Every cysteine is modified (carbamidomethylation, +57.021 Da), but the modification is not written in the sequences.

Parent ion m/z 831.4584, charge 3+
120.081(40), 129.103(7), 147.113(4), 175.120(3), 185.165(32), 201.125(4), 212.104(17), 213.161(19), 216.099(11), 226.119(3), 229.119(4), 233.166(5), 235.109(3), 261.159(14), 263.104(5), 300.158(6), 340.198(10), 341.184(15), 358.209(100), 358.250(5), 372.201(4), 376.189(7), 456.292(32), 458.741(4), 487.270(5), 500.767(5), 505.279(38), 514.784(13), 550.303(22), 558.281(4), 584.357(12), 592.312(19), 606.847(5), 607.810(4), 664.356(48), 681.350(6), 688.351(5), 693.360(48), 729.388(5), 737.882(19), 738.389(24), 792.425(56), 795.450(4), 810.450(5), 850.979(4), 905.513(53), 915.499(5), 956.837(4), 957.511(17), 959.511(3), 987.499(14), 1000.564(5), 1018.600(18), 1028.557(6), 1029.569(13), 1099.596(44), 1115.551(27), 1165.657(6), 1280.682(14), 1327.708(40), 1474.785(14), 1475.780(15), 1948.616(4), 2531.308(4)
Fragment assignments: 147.113 y1 | 261.159 y2 | 358.209 y3 | 505.279 y4 | 592.312 y5 | 693.360 y6 | 792.425 y7 | 905.513 y8 | 1018.600 y9 | 1165.657 y10 | 1280.682 y11 | 213.161 b2 | 584.357 b5 | 810.450 b7 | 957.511 b8 | 1028.557 b9 | 514.784 b9²⁺ | 1099.596 b10 | 550.303 b10²⁺ | 606.847 b11²⁺ | 1327.708 b12 | 664.356 b12²⁺ | 1474.785 b13 | 737.882 b13²⁺ | 850.979 b15²⁺ | 129.103 y1-H2O | 340.198 y3-H2O | 341.184 y3-NH3 | 487.270 y4-H2O | 729.388 b13-NH3²⁺ | 185.165 a2 | 1000.564 a9 | 201.125 internal-VT | 212.104 internal-PN | 216.099 internal-QS | 229.119 internal-LD | 235.109 internal-SF | 263.104 internal-DF | 300.158 internal-ALD | 372.201 internal-QSR | 376.189 internal-LDF | 120.081 imm(F) | 738.389 b13²⁺ M+1 | 1475.780 b13 M+1
Top candidate: IVQSRPEFAALDFILVTSFPNK
Conf.: 99%
PTMs: none
Elemental formula: C117H182N28O32
Monoisotopic mass: 2491.3475 Da
Precursor error: +2.4 ppm
Neutral mass: 2491.353 Da

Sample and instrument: The specimen is from Homo sapiens. MS2 fragmentation method: HCD.